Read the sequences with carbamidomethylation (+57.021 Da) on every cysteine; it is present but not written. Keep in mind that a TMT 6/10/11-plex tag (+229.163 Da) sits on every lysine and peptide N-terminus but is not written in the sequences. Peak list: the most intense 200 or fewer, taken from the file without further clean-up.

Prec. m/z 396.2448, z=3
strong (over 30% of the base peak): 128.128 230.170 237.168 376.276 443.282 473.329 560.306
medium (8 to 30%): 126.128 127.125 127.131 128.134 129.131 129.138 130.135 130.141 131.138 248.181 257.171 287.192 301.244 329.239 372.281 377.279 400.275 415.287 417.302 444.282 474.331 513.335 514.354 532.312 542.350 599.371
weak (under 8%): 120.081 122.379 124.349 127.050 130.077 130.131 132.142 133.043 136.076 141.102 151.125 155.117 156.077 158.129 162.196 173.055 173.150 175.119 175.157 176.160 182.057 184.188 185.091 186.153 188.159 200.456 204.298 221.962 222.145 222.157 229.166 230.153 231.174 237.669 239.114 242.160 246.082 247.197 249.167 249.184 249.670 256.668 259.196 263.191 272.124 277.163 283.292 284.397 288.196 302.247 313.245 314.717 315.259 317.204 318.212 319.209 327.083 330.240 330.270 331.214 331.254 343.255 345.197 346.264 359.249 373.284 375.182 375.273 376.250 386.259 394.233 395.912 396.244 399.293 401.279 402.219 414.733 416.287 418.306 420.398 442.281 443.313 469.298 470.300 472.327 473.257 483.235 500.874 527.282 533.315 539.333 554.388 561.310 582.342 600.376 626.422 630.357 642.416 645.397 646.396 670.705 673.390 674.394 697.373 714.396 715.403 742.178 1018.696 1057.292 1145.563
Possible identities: {"VNVGDPK": 0.99}
Elemental formula: C47[13C]8H93N11[15N]2O15
Precursor error: +0.2 ppm
Bond coverage: 6 of 6
Protein: Complement C2 (C2, P06681)
Protein positions: 520-526
Measured neutral mass: 1185.713 Da
Residues the ladder does not order: none
Fragment matches:
ion	m/z
reporter	126.128
reporter	127.125
reporter	127.131
reporter	128.128
reporter	128.134
reporter	129.131
reporter	129.138
reporter	130.131
reporter	130.135
reporter	130.141
reporter	131.138
reporter isotope	132.142
internal GD	173.055
intact tag	230.170
intact tag isotope	231.174
y2++	237.168
y2++ isotope	237.669
internal VGD	272.124
a1	301.244
a1 isotope	302.247
b1	329.239
b1 isotope	330.240
y1-NH3	359.249
y1	376.276
y1 isotope	377.279
p+++	396.244
a2	415.287
a2 isotope	416.287
b2	443.282
b2 isotope	444.282
y2	473.329
y2 isotope	474.331
a3	514.354
b3	542.350
b4-NH3	582.342
b4	599.371
b4 isotope	600.376
b5-NH3	697.373
b5	714.396
b5 isotope	715.403

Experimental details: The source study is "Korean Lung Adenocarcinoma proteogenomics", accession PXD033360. Sampled organism(s): Homo sapiens. Digestion enzyme: trypsin. Run on Q Exactive, fragmented with HCD.